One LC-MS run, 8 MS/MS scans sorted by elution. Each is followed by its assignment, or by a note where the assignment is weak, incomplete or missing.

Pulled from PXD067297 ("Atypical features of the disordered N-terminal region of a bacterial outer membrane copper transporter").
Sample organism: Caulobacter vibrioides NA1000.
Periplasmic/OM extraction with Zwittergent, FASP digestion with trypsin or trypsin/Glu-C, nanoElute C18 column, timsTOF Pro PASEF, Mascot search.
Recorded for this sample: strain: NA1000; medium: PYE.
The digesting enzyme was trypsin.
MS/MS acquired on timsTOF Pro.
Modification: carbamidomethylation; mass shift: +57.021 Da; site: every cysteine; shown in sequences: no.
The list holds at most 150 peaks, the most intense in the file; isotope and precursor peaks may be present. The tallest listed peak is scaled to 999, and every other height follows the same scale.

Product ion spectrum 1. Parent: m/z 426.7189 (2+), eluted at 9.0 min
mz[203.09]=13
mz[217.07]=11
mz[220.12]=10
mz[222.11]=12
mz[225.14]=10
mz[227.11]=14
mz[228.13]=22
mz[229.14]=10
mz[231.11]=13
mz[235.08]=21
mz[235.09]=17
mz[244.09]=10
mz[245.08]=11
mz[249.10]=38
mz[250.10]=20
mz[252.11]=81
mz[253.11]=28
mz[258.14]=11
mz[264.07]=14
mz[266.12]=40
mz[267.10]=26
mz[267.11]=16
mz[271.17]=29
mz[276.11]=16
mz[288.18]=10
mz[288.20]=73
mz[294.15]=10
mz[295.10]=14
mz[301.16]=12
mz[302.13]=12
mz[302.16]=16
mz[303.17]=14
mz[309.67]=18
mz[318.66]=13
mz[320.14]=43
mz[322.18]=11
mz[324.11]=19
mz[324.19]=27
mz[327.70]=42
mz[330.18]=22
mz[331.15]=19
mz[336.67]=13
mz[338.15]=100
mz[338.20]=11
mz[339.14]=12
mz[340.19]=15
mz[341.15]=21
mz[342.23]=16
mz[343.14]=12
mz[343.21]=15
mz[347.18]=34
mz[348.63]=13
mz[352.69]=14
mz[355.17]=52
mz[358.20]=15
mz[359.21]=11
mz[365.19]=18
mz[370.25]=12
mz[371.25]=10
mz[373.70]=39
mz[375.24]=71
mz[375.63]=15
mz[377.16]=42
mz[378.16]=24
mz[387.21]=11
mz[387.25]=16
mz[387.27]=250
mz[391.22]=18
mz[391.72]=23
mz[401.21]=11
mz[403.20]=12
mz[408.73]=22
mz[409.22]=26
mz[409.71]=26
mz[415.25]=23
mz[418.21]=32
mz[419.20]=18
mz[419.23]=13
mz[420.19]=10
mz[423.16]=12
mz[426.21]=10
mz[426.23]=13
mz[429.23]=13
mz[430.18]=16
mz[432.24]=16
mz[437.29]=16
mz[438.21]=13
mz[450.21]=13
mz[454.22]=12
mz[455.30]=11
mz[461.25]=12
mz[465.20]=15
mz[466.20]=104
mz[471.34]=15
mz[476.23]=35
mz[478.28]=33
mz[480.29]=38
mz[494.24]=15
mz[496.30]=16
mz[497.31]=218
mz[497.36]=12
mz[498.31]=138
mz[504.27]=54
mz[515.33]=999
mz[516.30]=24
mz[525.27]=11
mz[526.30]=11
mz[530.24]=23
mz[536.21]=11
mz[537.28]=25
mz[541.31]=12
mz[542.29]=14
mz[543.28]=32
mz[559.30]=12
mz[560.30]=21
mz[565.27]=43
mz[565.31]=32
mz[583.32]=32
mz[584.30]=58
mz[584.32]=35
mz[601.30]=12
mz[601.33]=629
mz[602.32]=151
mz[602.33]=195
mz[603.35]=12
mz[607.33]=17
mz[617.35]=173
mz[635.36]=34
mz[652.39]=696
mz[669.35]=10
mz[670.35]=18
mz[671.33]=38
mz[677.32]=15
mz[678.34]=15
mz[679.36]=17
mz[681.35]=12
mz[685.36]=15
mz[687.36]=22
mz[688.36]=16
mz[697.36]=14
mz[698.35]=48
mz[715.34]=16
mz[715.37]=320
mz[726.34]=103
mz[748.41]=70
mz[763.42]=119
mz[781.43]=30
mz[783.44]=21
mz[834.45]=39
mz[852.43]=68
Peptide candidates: {"HNPELSR": "leaning, 70%"}
Identified fragments:
ion	m/z
b2-NH3	235.08
b2	252.11
y5^2+	301.16
b3-H2O	331.15
int(PEL)	340.19
y3	375.24
prec-NH3^2+	418.21
y4	504.27
y5-H2O	583.32
y5-NH3	584.30
y5	601.33
y5 isotope	602.33
y6-H2O	697.36
y6-NH3	698.35
y6	715.37
prec	852.43
Looks chimeric with: AEHQVLR (2+, m/z 426.74): y2 288.20, b3 338.15, y3 387.27, b4 466.20, y4 515.33, b5 565.27, y5 652.39, y6 781.43

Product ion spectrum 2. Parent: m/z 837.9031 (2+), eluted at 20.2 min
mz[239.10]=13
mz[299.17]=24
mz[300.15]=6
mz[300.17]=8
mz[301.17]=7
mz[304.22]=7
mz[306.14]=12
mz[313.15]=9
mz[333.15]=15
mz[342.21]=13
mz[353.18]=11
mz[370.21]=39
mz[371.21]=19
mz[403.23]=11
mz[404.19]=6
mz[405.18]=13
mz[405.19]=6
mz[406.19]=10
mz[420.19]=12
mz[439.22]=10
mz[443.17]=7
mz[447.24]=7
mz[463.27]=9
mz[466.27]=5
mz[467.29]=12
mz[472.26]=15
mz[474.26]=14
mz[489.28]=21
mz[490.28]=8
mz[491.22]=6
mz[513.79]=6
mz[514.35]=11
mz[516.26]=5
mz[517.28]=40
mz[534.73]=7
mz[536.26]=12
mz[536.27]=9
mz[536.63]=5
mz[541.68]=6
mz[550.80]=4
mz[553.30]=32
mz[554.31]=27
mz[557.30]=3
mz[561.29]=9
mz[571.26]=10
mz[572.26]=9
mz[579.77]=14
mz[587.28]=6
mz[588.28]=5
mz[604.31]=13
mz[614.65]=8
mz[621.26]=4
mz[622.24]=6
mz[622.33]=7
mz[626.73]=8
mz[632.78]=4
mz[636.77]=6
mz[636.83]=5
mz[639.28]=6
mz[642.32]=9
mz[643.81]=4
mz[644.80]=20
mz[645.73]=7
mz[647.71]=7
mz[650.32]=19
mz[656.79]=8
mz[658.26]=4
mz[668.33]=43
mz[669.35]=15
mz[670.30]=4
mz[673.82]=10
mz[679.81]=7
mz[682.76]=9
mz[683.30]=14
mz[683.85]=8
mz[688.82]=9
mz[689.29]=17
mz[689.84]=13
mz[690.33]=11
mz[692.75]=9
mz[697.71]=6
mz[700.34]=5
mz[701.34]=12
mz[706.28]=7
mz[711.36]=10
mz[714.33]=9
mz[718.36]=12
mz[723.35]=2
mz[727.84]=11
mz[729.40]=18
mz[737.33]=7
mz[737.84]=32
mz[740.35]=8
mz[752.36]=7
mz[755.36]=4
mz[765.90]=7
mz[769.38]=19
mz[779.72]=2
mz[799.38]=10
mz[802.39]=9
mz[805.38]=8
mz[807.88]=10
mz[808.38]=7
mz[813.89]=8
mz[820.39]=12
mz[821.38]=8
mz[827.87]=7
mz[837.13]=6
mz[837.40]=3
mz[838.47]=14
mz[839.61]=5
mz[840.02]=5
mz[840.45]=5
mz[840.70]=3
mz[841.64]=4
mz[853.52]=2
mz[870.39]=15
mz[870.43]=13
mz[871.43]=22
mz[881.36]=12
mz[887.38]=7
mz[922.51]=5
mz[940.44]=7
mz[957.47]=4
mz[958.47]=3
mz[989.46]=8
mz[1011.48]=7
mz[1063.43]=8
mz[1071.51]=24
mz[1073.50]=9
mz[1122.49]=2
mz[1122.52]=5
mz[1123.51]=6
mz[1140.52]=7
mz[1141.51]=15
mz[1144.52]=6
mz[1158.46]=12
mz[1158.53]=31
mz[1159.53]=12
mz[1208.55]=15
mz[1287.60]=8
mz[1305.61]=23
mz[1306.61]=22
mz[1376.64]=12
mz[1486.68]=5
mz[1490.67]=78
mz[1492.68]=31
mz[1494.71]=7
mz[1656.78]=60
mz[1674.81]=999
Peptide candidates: no reliable match
Some peaks fit a peptide that may have been co-isolated: AINAFSNSTTNSYKR (2+, m/z 837.42): b4 370.21, b5 517.28, b6 604.31, b8 805.38, b12 1208.55

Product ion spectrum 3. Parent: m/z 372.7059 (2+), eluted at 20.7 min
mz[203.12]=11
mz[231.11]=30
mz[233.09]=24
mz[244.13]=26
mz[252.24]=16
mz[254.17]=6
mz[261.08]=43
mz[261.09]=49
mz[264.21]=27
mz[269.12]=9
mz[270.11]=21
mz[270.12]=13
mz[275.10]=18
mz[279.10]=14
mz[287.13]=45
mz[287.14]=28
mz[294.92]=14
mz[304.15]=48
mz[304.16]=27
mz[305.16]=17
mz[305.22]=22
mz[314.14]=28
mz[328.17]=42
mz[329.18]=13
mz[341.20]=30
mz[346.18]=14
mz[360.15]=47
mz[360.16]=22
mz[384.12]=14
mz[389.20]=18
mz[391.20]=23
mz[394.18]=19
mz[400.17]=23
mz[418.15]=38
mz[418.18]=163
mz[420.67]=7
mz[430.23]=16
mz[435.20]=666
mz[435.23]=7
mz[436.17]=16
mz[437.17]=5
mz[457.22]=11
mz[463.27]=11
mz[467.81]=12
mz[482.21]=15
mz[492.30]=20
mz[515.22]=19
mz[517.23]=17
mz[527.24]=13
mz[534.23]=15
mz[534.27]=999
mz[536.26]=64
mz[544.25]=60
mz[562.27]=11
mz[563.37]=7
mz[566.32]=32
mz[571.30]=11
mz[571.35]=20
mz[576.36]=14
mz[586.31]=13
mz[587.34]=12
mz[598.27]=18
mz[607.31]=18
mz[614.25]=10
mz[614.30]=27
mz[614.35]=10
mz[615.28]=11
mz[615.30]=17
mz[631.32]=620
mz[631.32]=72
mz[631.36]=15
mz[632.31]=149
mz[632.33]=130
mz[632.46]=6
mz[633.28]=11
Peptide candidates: unidentified

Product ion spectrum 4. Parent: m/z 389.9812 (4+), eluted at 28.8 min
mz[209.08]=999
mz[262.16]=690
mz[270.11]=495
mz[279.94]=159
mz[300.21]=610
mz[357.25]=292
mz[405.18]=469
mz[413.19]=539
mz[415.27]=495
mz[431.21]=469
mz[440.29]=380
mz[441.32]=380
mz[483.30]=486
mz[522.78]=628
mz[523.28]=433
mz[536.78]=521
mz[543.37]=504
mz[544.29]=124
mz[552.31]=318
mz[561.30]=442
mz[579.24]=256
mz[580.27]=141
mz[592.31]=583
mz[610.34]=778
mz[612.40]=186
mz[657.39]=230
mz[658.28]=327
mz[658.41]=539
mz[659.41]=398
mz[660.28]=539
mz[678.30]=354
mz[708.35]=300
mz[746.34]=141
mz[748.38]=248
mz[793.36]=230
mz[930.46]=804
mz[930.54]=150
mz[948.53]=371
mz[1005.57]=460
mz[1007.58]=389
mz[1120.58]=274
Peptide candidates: no peptide assigned

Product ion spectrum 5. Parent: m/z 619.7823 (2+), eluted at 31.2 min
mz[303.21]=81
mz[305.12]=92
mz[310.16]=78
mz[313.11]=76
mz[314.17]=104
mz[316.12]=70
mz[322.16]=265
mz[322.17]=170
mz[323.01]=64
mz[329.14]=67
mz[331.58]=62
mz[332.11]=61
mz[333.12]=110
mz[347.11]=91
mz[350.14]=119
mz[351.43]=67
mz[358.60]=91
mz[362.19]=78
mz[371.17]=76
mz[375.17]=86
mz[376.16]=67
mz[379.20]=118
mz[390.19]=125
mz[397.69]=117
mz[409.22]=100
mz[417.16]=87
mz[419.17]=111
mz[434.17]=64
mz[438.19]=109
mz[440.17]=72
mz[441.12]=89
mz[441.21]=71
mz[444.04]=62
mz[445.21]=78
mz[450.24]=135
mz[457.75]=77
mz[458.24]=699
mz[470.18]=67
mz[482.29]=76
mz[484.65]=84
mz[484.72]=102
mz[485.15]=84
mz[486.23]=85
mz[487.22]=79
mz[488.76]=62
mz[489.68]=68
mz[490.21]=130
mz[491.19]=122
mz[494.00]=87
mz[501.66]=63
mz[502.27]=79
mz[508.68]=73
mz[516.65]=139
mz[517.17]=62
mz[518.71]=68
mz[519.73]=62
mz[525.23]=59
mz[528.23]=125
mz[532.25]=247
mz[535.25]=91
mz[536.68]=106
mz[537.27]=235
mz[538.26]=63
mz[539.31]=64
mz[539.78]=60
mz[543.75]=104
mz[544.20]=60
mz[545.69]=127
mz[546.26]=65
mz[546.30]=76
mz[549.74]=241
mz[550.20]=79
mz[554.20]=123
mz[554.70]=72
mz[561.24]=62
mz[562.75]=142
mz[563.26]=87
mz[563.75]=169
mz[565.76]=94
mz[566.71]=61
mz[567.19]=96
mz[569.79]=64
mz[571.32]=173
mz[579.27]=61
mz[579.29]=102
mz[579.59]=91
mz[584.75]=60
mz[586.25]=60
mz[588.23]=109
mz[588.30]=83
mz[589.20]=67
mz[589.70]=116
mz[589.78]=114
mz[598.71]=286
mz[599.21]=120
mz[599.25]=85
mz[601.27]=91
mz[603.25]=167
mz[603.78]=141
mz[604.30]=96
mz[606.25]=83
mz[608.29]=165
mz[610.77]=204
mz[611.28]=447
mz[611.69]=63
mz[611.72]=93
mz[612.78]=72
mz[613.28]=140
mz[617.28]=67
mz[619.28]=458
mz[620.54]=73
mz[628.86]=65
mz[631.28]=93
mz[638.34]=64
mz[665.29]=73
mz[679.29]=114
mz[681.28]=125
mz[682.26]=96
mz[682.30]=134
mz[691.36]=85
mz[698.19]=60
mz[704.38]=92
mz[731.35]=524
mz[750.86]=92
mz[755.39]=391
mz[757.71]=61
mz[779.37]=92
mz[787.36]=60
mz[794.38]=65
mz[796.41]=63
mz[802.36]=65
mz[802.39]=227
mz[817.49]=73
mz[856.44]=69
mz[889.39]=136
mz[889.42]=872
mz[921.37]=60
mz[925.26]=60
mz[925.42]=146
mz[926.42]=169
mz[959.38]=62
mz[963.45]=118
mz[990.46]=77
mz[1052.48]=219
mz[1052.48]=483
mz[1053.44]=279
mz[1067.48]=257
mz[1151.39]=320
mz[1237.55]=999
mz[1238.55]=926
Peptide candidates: {"WYSACLPGER": "confident, 98%"}
Formula: C55H79N15O16S
Protein: Uncharacterized protein (CCNA_03899, A0A0H3IFM4)
Identified fragments:
ion	m/z
a2	322.16
b3-H2O	419.17
y4-NH3	441.21
y8^2+	445.21
y4	458.24
b4-H2O	490.21
y5	571.32
prec-H2O^2+	610.77
prec-NH3^2+	611.28
y6	731.35
y7	802.39
y8	889.42
y9	1052.48
prec	1238.55

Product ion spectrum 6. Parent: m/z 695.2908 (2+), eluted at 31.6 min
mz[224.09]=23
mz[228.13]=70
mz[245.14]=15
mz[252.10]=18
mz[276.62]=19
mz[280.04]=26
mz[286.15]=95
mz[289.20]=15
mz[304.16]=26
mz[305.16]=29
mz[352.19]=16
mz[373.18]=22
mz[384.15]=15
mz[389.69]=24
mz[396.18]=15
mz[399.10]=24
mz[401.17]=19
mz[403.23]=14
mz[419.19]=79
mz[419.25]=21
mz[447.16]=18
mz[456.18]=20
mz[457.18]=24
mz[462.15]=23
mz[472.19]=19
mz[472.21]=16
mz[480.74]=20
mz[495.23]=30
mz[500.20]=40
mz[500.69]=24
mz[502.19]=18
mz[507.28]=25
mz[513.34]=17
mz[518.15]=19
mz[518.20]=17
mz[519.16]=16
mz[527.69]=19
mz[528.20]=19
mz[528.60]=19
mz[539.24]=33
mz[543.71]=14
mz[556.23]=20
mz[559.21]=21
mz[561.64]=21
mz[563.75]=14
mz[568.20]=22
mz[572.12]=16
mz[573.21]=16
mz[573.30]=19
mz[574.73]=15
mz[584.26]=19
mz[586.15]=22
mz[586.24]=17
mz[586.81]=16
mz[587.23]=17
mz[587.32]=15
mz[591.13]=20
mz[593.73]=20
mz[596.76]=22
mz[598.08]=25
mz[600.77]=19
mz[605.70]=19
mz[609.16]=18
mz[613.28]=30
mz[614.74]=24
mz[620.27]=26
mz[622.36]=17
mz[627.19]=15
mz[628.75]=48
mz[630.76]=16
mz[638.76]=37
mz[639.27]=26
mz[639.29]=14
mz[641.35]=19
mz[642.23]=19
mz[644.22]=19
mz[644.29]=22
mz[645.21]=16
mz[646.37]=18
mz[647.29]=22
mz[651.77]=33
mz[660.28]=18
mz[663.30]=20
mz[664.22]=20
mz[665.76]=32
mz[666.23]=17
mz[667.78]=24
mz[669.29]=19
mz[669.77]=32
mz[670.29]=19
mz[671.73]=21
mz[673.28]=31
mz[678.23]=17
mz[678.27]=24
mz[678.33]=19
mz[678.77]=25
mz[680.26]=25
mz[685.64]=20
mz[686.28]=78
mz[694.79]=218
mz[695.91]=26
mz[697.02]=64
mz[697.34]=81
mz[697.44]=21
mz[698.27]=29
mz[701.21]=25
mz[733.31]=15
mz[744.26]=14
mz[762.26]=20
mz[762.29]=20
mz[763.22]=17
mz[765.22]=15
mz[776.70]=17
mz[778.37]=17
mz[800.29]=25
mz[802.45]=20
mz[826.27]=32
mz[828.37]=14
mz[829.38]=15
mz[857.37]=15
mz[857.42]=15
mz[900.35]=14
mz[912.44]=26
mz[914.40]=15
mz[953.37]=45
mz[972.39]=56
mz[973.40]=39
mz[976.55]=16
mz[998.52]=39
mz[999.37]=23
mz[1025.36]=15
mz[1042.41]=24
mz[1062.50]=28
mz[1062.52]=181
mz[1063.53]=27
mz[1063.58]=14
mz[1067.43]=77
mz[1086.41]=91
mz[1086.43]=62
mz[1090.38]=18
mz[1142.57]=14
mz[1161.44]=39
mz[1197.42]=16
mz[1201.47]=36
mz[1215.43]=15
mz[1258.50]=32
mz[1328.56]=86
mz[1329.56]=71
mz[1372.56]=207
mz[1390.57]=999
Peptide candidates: unidentified

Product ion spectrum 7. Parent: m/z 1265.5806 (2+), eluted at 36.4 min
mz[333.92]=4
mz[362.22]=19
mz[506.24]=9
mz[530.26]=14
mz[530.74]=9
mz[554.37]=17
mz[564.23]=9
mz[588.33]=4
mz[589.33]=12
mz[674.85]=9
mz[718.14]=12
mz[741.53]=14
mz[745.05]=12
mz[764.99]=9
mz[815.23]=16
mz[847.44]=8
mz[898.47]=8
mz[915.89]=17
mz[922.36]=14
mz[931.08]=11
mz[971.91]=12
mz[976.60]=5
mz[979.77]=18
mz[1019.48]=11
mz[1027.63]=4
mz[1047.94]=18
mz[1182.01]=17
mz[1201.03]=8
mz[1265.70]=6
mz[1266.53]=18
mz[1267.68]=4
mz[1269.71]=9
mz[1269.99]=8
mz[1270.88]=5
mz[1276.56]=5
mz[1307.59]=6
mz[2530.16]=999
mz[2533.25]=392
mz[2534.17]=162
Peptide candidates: unknown

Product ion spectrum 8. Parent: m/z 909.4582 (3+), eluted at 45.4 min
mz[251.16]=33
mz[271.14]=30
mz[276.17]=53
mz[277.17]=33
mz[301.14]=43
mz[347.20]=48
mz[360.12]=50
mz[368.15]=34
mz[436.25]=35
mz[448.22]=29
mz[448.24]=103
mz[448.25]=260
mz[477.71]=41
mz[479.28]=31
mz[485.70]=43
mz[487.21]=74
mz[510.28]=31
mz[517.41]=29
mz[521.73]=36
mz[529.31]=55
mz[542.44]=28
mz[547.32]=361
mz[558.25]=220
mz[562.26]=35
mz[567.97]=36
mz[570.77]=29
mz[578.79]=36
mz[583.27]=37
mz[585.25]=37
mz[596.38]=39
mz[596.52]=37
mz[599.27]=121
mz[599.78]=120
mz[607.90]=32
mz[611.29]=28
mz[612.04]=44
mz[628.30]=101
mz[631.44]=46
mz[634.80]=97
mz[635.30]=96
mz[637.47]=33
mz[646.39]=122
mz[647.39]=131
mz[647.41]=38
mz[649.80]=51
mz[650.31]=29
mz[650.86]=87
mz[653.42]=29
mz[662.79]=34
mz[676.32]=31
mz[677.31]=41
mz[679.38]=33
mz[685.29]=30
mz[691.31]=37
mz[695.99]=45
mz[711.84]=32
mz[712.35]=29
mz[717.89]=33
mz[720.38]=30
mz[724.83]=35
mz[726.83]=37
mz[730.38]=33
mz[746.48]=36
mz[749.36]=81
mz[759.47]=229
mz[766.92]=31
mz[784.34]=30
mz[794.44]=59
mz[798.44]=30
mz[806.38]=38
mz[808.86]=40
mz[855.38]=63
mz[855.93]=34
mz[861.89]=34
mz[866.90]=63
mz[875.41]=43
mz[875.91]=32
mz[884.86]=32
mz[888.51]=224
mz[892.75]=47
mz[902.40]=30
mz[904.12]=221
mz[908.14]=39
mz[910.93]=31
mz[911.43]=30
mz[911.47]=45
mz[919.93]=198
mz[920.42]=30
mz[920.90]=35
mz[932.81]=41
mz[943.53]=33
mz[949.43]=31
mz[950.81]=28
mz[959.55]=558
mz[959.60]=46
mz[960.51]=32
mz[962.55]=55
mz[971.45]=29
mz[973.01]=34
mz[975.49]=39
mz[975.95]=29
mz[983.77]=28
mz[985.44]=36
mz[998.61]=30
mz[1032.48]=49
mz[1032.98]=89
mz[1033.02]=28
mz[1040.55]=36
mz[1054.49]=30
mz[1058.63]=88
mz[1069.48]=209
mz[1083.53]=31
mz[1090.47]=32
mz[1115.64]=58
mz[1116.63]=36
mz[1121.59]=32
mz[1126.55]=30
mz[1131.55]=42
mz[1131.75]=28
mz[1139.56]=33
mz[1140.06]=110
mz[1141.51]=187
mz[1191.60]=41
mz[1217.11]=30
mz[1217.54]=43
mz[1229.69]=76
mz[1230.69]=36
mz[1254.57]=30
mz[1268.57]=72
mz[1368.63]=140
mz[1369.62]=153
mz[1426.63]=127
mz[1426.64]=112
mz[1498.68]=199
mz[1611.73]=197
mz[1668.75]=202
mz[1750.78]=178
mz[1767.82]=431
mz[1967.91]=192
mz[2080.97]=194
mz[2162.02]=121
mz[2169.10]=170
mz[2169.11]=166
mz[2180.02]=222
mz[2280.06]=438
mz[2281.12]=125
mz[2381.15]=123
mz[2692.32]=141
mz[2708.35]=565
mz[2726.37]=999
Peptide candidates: unassigned